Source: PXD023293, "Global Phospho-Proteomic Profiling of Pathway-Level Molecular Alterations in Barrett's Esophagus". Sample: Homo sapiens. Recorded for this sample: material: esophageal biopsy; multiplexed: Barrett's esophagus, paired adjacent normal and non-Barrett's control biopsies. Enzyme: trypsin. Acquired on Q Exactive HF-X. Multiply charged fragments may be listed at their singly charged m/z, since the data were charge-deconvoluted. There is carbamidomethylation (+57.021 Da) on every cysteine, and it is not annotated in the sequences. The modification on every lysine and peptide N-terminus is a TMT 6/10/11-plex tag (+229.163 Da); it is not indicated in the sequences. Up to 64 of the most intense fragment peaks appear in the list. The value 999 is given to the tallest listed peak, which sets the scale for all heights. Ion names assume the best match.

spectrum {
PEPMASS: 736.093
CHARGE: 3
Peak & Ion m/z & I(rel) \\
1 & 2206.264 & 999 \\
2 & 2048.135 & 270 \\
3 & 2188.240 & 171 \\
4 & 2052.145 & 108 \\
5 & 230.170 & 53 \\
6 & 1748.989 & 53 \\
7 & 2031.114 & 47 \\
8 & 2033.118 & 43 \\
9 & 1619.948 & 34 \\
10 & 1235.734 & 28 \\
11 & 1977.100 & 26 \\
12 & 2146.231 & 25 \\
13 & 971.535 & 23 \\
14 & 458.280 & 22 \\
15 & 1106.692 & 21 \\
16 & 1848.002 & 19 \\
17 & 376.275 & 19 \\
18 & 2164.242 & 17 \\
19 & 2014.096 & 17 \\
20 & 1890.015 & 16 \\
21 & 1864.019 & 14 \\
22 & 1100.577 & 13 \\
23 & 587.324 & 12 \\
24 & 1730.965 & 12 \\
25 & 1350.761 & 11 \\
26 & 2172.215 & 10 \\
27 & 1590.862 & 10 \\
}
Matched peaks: p = 2206.26, cleaved tag = 230.17, y12 = 1748.99, y11 = 1619.95, y8 = 1235.73, b6 = 971.54, b2 = 458.28, y7 = 1106.69, y1 = 376.28, y13 = 1864.02, b7 = 1100.58, b3 = 587.32, y12-18 = 1730.97, y9 = 1350.76
Best candidate: LDELRDEGKASSAK
Posterior probability: 90%
Could also be: -
Mods: only the fixed ones
Calculated mass: 2205.2573 Da
Intensity explained: 63%
Cleavages seen: 7 of 13
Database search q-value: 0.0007
From protein: Albumin (ALB, P02768)
Precursor neutral mass: 2205.257 Da
Order not fixed by the main ion series: L4-R5, G8-A13